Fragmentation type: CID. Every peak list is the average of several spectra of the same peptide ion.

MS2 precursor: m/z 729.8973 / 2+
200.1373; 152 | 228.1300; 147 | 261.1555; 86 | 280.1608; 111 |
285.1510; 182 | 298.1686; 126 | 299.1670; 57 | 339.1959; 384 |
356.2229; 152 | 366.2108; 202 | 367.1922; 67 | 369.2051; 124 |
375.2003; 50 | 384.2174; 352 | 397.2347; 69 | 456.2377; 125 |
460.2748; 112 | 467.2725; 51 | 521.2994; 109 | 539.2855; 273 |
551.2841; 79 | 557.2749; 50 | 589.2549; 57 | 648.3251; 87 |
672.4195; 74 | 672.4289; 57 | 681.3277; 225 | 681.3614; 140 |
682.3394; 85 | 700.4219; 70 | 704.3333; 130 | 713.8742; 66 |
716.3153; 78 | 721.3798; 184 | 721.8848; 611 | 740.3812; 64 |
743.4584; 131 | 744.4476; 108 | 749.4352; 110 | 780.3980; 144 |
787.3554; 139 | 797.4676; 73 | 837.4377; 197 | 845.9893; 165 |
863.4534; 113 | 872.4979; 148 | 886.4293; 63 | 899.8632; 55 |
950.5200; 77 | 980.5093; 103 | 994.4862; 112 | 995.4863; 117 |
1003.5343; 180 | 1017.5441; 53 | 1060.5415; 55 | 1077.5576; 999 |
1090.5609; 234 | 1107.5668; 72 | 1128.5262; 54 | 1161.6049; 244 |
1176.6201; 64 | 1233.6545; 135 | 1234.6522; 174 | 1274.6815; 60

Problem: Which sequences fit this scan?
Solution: PSLASMEAVIEIAK
P(correct): 99%
Close rivals: none

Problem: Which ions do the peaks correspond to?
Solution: 200.1373 y2-H2O | 280.1608 b3-H2O | 298.1686 b3 | 299.1670 b3 iso1 | 369.2051 b4 | 456.2377 b5 | 460.2748 y4 | 672.4289 y6 | 681.3614 y13++ | 716.3153 b7 | 721.3798 p-NH3++ | 743.4584 y7 | 787.3554 b8 | 872.4979 y8 | 886.4293 b9 | 1003.5343 y9 | 1090.5609 y10 | 1128.5262 b11 | 1161.6049 y11 | 1274.6815 y12

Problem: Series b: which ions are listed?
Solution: b3, b4, b5, b7, b8, b9 and b11.

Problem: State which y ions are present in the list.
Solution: y4, y6, y7, y8, y9, y10, y11, y12 and y13.